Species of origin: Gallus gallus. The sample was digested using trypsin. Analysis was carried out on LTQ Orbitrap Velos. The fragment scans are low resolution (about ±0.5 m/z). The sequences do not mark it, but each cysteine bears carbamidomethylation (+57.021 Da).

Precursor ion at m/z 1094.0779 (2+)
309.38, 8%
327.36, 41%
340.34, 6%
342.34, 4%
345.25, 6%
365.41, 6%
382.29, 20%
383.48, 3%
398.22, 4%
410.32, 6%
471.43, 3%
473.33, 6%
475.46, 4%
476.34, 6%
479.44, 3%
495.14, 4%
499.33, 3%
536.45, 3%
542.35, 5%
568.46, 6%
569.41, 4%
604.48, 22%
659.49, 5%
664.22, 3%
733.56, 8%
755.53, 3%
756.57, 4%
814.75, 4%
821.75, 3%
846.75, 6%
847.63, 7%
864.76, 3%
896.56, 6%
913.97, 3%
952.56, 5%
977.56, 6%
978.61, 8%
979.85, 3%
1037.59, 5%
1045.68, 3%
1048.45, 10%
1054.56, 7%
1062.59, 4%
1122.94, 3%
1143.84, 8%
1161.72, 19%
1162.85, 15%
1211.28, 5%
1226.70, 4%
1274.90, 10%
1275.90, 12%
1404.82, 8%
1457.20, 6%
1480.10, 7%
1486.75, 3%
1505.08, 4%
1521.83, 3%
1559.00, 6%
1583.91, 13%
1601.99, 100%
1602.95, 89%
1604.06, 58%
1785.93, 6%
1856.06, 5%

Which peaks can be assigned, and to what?
475.46 is y5, 604.48 is y6, 733.56 is y7, 977.56 is y9, 1161.72 is y11, 1274.90 is y12, 1601.99 is y15, 327.36 is b3, 1143.84 is y11-H2O, 309.38 is b3-H2O, 568.46 is b5-H2O, 896.56 is b8-NH3, 756.57 is a7, 1583.91 is b14 or y15-H2O, 1162.85 is y11 isotope, 1602.95 is y15 isotope

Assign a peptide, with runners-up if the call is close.
VLNMKPTEILAMIEEAAGTR, probability 99%